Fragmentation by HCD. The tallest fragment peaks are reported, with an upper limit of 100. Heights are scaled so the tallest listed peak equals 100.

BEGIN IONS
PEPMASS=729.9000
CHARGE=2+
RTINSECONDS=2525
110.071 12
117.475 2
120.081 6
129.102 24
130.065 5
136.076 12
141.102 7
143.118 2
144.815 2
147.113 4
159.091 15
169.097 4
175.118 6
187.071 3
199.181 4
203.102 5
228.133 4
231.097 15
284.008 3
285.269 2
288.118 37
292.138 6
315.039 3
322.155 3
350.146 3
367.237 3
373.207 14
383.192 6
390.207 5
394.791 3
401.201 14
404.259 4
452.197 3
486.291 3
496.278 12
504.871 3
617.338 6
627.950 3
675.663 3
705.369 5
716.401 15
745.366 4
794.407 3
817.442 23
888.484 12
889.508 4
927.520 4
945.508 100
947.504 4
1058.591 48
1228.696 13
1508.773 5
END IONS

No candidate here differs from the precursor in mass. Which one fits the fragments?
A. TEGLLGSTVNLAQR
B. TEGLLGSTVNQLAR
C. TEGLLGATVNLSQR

Result: C, TEGLLGATVNLSQR.

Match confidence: very high, 99%
Labelled peaks:
| m/z | ion |
|---|---|
| 175.118 | y(1) +R |
| 390.207 | y(3) +SQ |
| 617.338 | y(5) +NL |
| 716.401 | y(6) +V |
| 817.442 | y(7) +T |
| 888.484 | y(8) +A |
| 945.508 | y(9) +G |
| 1058.591 | y(10) +L |
| 1228.696 | y(12) +GL |
| 231.097 | b(2) +TE |
| 288.118 | b(3) +G |
| 401.201 | b(4) +L |
| 383.192 | b(4)-H2O |
| 496.278 | b(5)-H2O |
| 203.102 | a(2) |
| 373.207 | a(4) |
| 187.071 | internal-EG |
| 228.133 | internal-NL |